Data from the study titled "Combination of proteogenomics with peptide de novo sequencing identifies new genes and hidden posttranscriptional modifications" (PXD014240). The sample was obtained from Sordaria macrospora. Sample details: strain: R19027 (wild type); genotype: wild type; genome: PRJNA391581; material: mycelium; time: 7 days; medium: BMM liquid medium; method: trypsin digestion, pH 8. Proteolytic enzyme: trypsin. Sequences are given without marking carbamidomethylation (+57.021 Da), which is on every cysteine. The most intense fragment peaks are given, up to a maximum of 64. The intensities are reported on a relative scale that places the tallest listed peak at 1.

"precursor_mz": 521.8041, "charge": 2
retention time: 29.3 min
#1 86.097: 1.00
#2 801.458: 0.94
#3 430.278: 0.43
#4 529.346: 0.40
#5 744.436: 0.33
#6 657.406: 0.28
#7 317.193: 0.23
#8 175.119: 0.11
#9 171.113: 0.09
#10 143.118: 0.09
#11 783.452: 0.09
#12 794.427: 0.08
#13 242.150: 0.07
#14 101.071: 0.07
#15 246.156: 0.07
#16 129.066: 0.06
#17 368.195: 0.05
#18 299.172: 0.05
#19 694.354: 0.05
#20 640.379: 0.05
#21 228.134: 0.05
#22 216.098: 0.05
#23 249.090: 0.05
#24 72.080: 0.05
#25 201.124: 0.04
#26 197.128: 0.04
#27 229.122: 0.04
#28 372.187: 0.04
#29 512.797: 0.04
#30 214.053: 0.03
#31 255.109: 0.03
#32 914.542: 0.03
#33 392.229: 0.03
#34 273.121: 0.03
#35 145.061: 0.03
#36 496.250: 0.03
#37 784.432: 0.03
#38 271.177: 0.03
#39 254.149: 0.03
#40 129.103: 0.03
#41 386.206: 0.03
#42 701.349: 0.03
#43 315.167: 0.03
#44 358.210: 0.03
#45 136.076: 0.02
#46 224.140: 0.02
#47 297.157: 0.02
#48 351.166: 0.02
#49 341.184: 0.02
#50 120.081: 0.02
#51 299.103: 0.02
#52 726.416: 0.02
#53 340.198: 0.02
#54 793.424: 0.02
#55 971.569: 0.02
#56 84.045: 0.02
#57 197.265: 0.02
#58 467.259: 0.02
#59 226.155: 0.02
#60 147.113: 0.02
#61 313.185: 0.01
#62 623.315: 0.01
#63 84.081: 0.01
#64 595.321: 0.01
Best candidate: AGLGSQVIAAR
Reliability: confident
Mods: none; Monoisotopic mass: 1041.5931 Da; Mass error: +0.5 ppm; Matched intensity: 88%; Bonds covered: 10 of 10; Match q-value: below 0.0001; Protein match: Conserved oligomeric Golgi complex subunit 4 (SMACR_04568, A0A8S9A2I1); Organism: Sordaria macrospora
Peak annotations: imm(V) at 72.080, imm(Q-17) at 84.045, imm(L/I) at 86.097, a2 at 101.071, b2 at 129.066, int GL-28 at 143.118, int GS at 145.061, int GL at 171.113, y1 at 175.119, int SQ at 216.098, b3-18 at 224.140, int QV at 228.134, b3 at 242.150, y2 at 246.156, int GSQ-18 at 255.109, a4 at 271.177, int GSQ at 273.121, int SQV-18 at 297.157, b4 at 299.172, int SQV at 315.167, y3 at 317.193, a5 at 358.210, b5-18 at 368.195, int GSQV at 372.187, b5 at 386.206, y8-18^2 at 392.229, y4 at 430.278, b6-18 at 496.250, precursor-18^2 at 512.797, y5 at 529.346, b7-18 at 595.321, y6-17 at 640.379, y6 at 657.406, b8 at 726.416, y7 at 744.436, y8-18 at 783.452, y8-17 at 784.432, y8 at 801.458, y9 at 914.542, y10 at 971.569